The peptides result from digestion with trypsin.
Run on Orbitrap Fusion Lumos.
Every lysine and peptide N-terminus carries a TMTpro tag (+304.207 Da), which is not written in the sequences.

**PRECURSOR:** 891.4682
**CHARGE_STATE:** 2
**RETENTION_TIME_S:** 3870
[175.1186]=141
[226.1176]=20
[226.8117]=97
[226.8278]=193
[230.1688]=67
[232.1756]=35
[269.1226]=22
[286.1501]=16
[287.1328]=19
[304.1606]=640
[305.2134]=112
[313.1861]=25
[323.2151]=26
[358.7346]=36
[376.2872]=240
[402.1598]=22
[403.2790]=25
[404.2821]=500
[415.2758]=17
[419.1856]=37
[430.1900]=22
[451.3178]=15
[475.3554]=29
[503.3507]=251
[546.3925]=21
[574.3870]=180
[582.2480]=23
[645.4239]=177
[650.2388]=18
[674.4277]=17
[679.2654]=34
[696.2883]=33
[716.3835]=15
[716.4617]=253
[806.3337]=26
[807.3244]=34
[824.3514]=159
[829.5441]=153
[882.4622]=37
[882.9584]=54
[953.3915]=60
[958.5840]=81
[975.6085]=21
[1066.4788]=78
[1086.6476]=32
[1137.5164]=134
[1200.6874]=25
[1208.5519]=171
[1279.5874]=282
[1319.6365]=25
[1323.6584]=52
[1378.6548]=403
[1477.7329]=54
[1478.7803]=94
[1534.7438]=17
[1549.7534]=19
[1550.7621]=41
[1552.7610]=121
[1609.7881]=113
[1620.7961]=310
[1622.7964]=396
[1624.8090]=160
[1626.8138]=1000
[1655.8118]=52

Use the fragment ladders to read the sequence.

From precursor m/z 891.4682 and charge 2+, the neutral mass comes to 1780.922 Da.

Reading the y ions from the C-terminus, with water plus a proton (19.018) as the start:
y1 175.1186: +156.1008 = R
y2 304.1606: +129.0420 = E
y3 419.1856: +115.0250 = D
y4 582.2480: +163.0624 = Y
y5 696.2883: +114.0403 = N
y6 824.3514: +128.0631 = Q
y7 953.3915: +129.0401 = E
y8 1066.4788: +113.0873 = L/I
y9 1137.5164: +71.0376 = A
y10 1208.5519: +71.0355 = A
y11 1279.5874: +71.0355 = A
y12 1378.6548: +99.0674 = V
MH+ minus the last y ion: 403.27 = V with the terminal +304.21

With a proton (1.007) as the starting point, the b ladder from the N-terminus reads:
b1 404.2821: +403.2748 = V with the terminal +304.21
b2 503.3507: +99.0686 = V
b3 574.3870: +71.0363 = A
b4 645.4239: +71.0369 = A
b5 716.4617: +71.0378 = A
b6 829.5441: +113.0824 = L/I
b7 958.5840: +129.0399 = E
b8 1086.6476: +128.0636 = Q
b9 1200.6874: +114.0398 = N
b11 1478.7803: +278.0929 = perhaps D + Y, or F + M, or M + M(+15.99) (order unknown)
What is left from the last b ion to MH+ less water: 285.14 = perhaps E + R, or V + W (order unknown)

matched_peptide = VVAAAIEQNYDER; calculated_mass = 1780.928 Da. Caveat: nothing in these steps tells L from I.

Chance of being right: 99%
Annotation: 175.1186 (y1), 304.1606 (y2), 419.1856 (y3), 582.2480 (y4), 696.2883 (y5), 824.3514 (y6), 953.3915 (y7), 1066.4788 (y8), 1137.5164 (y9), 1208.5519 (y10), 1279.5874 (y11), 1378.6548 (y12), 404.2821 (b1), 503.3507 (b2), 574.3870 (b3), 645.4239 (b4), 716.4617 (b5), 829.5441 (b6), 958.5840 (b7), 1086.6476 (b8), 1200.6874 (b9), 1478.7803 (b11), 286.1501 (y2-H2O), 287.1328 (y2-NH3), 402.1598 (y3-NH3), 679.2654 (y5-NH3), 806.3337 (y6-H2O), 807.3244 (y6-NH3), 376.2872 (a1), 475.3554 (a2), 546.3925 (a3), 882.4622 (prec-H2O^2), 882.9584 (prec-NH3^2), 313.1861 (int VAAA), 305.2134 (intact tag)